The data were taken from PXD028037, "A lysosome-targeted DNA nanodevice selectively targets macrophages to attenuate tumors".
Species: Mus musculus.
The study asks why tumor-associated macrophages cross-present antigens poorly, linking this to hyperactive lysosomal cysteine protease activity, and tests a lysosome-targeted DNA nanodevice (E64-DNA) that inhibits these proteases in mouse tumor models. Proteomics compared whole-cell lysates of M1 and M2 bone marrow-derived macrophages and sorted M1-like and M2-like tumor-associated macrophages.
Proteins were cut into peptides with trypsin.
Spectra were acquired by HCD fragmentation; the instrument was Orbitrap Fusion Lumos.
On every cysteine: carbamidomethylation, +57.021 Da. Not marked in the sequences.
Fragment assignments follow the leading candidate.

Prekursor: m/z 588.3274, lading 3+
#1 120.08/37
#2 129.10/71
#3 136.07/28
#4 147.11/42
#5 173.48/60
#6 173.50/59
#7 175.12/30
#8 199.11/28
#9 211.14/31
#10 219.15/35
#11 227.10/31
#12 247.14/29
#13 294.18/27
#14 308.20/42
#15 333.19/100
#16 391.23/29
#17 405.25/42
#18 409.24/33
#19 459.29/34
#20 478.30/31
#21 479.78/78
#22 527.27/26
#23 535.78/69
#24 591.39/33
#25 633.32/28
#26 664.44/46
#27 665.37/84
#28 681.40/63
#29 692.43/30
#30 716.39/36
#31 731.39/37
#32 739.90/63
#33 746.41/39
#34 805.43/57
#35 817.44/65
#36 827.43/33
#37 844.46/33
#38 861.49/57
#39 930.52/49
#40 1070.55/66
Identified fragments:
175.12	y1+
294.18	PPV internal
308.20	PPL internal
333.19	y6++
391.23	PPVP internal
405.25	PPPL internal
479.78	y9++
665.37	y6+
805.43	b8+
861.49	y8+
Best hit: APTMPPPLPPVPPQPAR
Conf.: 0.90
Modifications: none | Calculated mass: 1761.9600 Da | Intensity explained: 30% | Cleavages seen: 4 of 16 | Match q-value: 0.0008 | From protein: SH3 domain-binding protein 1 (Sh3bp1, P55194) | Protein positions: 607-623 | Order not fixed by the main ion series: A1-L8, P10-V11, P12-A16
Further peaks fit a co-eluting peptide: LGLPPLTPEQQEALQK (3+, m/z 588.00): y1+ 147.11, y4+ 459.29, b5+ 478.30, b6+ 591.39, b7+ 692.43, y6+ 716.39, y7+ 844.46, y9+ 1070.55